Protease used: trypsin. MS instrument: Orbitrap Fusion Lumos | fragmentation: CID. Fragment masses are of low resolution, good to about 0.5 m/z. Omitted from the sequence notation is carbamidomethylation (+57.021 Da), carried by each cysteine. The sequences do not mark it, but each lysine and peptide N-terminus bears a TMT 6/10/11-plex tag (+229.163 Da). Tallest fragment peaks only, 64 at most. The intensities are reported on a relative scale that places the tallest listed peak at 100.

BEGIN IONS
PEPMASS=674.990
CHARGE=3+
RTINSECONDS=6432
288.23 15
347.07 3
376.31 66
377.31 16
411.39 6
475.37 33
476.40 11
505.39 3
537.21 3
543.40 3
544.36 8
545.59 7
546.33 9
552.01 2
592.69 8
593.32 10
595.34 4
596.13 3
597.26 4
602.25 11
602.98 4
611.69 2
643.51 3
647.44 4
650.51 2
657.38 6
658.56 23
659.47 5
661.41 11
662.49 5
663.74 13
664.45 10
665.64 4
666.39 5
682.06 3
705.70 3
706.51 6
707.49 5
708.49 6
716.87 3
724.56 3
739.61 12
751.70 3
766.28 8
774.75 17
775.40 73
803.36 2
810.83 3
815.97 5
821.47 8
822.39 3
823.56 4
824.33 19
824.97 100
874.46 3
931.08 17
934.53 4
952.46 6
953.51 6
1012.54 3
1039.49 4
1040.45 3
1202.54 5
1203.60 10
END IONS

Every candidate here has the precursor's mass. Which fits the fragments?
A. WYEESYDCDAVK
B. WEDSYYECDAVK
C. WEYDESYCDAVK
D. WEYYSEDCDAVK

C, that is, WEYDESYCDAVK. b and y ion matches: 10 for A, 10 for B, 14 for C and 11 for D.

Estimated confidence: 99%
Fragment annotation: {"y1": 376.31, "y1 isotope": 377.31, "y2": 475.37, "y2 isotope": 476.40, "y3": 546.33, "b7^2+": 602.25, "y4-H2O": 643.51, "y9^2+": 658.56, "y4": 661.41, "y4 isotope": 662.49, "b3": 708.49, "b9^2+ or y10^2+": 739.61, "b10^2+": 774.75, "y5": 821.47, "y5 isotope": 822.39, "b4": 823.56, "b11^2+": 824.33, "b5-H2O": 934.53, "b5": 952.46, "b6": 1039.49, "b7": 1202.54}